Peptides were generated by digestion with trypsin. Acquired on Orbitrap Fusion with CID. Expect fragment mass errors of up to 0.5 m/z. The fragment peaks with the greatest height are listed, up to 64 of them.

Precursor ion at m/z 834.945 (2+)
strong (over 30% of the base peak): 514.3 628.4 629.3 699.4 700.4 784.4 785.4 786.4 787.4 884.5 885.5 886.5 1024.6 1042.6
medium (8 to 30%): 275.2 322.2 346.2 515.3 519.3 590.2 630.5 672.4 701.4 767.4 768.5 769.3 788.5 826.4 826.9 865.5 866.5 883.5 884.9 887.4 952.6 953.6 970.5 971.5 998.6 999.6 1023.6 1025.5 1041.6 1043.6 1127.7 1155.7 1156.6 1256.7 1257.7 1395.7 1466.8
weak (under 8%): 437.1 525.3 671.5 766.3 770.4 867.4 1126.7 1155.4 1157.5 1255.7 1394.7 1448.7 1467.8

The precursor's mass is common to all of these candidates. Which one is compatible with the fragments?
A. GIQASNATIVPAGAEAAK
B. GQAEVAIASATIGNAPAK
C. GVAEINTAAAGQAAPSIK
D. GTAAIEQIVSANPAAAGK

D.

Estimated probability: 0.99
Interpreted peaks: y_7 = 628.4, y_9 = 786.4, y_10 = 885.5, y_6 = 514.3, y_8 = 699.4, b_8 = 784.4, b_9 = 883.5, b_11 = 1041.6, b_9-NH3 = 866.5, a_12 = 1127.7, b_11-H2O = 1023.6, b_9-H2O = 865.5, b_10 = 970.5, b_8-NH3 = 767.4, y_11 = 998.6, y_3 = 275.2, b_10-H2O = 952.6, b_12 = 1155.7, b_8-NH3+i = 768.5, y_4 = 346.2, y_12 = 1126.7, b_6-H2O = 525.3, b_8-H2O = 766.3, b_15 = 1394.7, b_16-NH3 = 1448.7, y_13 = 1255.7